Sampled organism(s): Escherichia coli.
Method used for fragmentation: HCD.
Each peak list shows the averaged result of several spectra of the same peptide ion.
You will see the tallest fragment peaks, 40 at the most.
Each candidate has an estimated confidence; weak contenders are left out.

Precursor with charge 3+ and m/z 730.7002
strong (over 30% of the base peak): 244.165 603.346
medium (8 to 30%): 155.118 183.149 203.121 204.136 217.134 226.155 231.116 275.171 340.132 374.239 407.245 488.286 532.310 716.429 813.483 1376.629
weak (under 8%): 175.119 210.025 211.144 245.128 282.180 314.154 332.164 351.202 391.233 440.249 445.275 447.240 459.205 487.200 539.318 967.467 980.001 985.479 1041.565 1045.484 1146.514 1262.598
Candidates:
1. VMTVGTHGTTYGGN[Deamidated]PLASAVAGK, very strong, 99%
Mods: deamidation on N14
Share of listed intensity explained: 48%
Bond coverage: 11 of 22
Protein: Succinylornithine transaminase (astC, P77581)
Position in protein: 272-294
Taxon: Escherichia coli
Order not shown by the fragments: V1-M2, V4-T10, Y11-N14, G22-K23
Peaks accounted for: 204.136 y2, 275.171 y3, 374.239 y4, 445.275 y5, 532.310 y6, 603.346 y7, 716.429 y8, 813.483 y9, 407.245 y9++, 231.116 b2, 332.164 b3, 985.479 b10, 314.154 b3-H2O, 967.467 b10-H2O, 203.121 a2, 183.149 int PL-CO, 211.144 int PL, 282.180 int PLA, 440.249 int PLASA, 539.318 int PLASAV